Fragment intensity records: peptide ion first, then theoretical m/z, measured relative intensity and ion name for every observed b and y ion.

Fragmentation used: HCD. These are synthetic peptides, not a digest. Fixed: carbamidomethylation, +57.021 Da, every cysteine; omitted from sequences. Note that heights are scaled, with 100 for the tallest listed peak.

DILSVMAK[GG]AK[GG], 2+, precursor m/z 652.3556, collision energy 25
229.118 = 57 = b2
261.156 = 31 = y1
332.193 = 44 = y2
342.202 = 32 = b3
429.234 = 24 = b4
438.242 = 3 = y6²⁺
481.758 = 2 = y7²⁺
528.303 = 12 = b5
538.300 = 40 = y8²⁺
574.331 = 37 = y3
594.842 = 3 = y9²⁺
645.368 = 54 = y4
659.343 = 11 = b6
730.380 = 7 = b7
776.408 = 100 = y5
875.477 = 44 = y6
962.509 = 83 = y7
972.518 = 14 = b8
1043.555 = 11 = b9
1075.593 = 28 = y8

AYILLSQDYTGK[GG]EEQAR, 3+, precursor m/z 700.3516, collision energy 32
175.119 = 15 = y1
235.108 = 100 = b2
246.156 = 13 = y2
348.192 = 57 = b3
374.215 = 17 = y3
437.723 = 3 = y6²⁺
461.276 = 14 = b4
503.257 = 24 = y4
516.757 = 11 = y8²⁺
574.360 = 4 = b5
598.289 = 7 = y9²⁺
632.300 = 45 = y5
655.802 = 7 = y10²⁺
719.831 = 3 = y11²⁺
763.348 = 43 = y12²⁺
819.890 = 24 = y13²⁺
874.438 = 18 = y6
876.432 = 15 = y14²⁺
931.459 = 78 = y7
932.974 = 5 = y15²⁺
1032.507 = 68 = y8
1195.570 = 41 = y9
1310.597 = 47 = y10
1438.656 = 7 = y11
1525.688 = 15 = y12
1638.772 = 4 = y13

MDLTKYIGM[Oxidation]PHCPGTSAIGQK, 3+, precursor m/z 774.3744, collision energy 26
147.113 = 16 = y1
247.075 = 8 = b2
332.193 = 20 = y3
360.159 = 16 = b3
461.206 = 21 = b4
509.753 = 5 = y10²⁺
589.301 = 8 = b5
626.809 = 48 = y12²⁺
652.312 = 25 = b11²⁺
700.326 = 15 = y13²⁺
728.837 = 43 = y14²⁺
732.328 = 56 = b12²⁺
752.365 = 16 = b6
785.379 = 39 = y15²⁺
858.468 = 100 = y9
865.449 = 16 = b7
866.911 = 95 = y16²⁺
930.958 = 28 = y17²⁺
938.923 = 7 = b17²⁺
981.482 = 31 = y18²⁺
995.465 = 16 = b18²⁺
1018.499 = 34 = y10
1069.506 = 8 = b9
1088.005 = 7 = b20²⁺